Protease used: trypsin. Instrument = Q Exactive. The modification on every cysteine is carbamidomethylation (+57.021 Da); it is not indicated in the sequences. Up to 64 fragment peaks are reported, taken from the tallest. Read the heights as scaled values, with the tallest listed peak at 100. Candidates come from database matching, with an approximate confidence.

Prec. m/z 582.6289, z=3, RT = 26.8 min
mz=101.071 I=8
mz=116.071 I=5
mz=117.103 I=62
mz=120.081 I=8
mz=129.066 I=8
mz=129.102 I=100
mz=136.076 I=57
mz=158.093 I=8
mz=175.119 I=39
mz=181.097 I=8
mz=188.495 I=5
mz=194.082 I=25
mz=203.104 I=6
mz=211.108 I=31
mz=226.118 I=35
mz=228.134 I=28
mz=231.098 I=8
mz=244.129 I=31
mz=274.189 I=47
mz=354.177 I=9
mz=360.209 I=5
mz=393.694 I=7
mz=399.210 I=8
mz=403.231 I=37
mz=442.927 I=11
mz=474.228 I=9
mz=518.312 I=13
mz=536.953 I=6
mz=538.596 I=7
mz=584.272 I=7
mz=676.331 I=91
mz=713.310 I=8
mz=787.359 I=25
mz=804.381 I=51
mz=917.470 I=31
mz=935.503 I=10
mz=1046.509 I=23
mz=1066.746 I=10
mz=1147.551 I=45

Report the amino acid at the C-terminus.
That is arginine (R).

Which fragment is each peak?
* 175.119 = y1 +R
* 274.189 = y2 +V
* 403.231 = y3 +E
* 676.331 = y6 +GTD
* 804.381 = y7 +Q
* 917.470 = y8 +I
* 1046.509 = y9 +E
* 1147.551 = y10 +T
* 228.134 = b2 +VQ
* 158.093 = y1-NH3
* 787.359 = y7-NH3
* 393.694 = y7-H2O++
* 211.108 = b2-NH3
* 129.066 = internal-GA
* 203.104 = internal-TE-CO
* 231.098 = internal-TE
* 244.129 = internal-DK
* 101.071 = imm Q

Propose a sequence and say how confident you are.
VQGADKTEIQGTDEVR, 99%